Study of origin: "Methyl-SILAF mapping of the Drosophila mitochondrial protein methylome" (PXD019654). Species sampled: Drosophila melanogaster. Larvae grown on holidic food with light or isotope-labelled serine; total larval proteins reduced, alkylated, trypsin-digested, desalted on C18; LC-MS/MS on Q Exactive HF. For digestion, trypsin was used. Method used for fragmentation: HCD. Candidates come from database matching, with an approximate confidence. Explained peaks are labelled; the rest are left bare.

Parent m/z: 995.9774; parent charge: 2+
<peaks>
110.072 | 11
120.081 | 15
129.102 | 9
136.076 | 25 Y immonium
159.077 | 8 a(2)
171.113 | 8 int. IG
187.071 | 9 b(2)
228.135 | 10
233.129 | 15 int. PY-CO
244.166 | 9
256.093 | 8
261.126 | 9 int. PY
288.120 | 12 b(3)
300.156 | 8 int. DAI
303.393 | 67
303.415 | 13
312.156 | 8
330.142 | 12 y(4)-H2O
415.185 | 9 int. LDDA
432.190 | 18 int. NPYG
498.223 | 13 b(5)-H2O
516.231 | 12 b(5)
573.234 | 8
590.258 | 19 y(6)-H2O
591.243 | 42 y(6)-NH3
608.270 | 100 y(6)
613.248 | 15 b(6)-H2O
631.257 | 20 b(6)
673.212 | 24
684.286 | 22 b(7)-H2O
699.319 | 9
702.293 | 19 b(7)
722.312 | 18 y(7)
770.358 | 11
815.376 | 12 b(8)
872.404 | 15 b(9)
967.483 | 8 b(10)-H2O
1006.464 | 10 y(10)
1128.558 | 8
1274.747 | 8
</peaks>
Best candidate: ADTLDDAIGIVNANPYGNGT
Probability: 99%
Monoisotopic mass: 1989.9280 Da
Precursor error: +6.2 ppm
Explained intensity: 67%
Backbone bonds with an ion: 10 of 19
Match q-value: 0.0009